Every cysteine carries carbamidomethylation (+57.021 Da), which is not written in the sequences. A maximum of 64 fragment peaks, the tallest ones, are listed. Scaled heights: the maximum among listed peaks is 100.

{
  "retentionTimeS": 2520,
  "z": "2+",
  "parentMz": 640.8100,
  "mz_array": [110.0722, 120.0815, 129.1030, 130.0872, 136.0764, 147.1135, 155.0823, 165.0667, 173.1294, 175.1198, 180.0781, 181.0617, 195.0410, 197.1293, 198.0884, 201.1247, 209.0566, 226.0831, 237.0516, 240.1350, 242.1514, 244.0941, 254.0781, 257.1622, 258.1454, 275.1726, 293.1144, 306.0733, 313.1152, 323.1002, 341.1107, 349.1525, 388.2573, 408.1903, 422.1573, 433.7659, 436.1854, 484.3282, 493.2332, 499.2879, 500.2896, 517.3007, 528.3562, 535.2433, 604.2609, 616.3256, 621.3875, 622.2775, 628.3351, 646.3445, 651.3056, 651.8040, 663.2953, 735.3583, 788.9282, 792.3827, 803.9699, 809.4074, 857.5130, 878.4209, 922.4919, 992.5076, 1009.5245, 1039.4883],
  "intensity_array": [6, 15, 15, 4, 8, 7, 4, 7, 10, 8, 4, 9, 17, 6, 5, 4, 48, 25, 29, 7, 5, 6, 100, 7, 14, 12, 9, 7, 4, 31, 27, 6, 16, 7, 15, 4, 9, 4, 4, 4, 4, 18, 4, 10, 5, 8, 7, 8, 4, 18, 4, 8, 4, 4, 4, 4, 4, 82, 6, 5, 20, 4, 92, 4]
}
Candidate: [+42.0106]-NDSIYEELQK (secure, 99%)
Modifications: acetylation on the N-terminus
Chemical formula: C55H85N13O22
Monoisotopic mass: 1279.5932 Da
Error: +9.5 ppm
Intensity explained: 60%
Protein: Bis(5'-adenosyl)-triphosphatase (FHIT, P49789)
Organism: Homo sapiens
Observed mass: 1279.605 Da
Order not fixed by the main ion series: N1-D2
Explained peaks: 147.1135 y1+; 275.1726 y2+; 388.2573 y3+; 517.3007 y4+; 646.3445 y5+; 809.4074 y6+; 922.4919 y7+; 1009.5245 y8+; 129.1030 y1-H2O+; 130.0872 y1-NH3+; 257.1622 y2-H2O+; 258.1454 y2-NH3+; 499.2879 y4-H2O+; 628.3351 y5-H2O+; 792.3827 y6-NH3+; 992.5076 y8-NH3+; 254.0781 b2-H2O+; 341.1107 b3-H2O+; 244.0941 a2+; 173.1294 SI-CO internal; 201.1247 SI internal; 242.1514 LQ internal; 293.1144 YE internal; 422.1573 YEE internal; 493.2332 SIYE internal; 535.2433 IYEE internal; 136.0764 immonium Y

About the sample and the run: Sample source (organism): Homo sapiens. Cleavage enzyme: trypsin. Acquired with HCD fragmentation.